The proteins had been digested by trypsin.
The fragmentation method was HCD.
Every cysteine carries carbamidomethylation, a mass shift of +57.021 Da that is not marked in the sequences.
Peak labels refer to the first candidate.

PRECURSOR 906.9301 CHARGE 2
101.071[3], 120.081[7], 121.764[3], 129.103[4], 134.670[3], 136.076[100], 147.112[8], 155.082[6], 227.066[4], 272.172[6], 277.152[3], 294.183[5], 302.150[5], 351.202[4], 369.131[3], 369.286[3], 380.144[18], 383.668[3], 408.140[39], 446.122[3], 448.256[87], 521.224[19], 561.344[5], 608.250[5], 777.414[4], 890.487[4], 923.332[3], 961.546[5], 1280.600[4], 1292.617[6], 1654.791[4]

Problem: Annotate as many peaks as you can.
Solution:
120.081 → immonium F
129.103 → y1-H2O
136.076 → immonium Y
147.112 → y1
155.082 → internal-PG
227.066 → b2-H2O
277.152 → y2-NH3
294.183 → y2
302.150 → internal-PGF
351.202 → y3
380.144 → a3
408.140 → b3
448.256 → y4
521.224 → b4
561.344 → y5
608.250 → b5
777.414 → y7
890.487 → y8
961.546 → y9
1292.617 → y12

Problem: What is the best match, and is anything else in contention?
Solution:
  (ac)-SDYISDEALESLPGFK [almost certain, 99%]

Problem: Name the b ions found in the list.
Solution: b3, b4 and b5.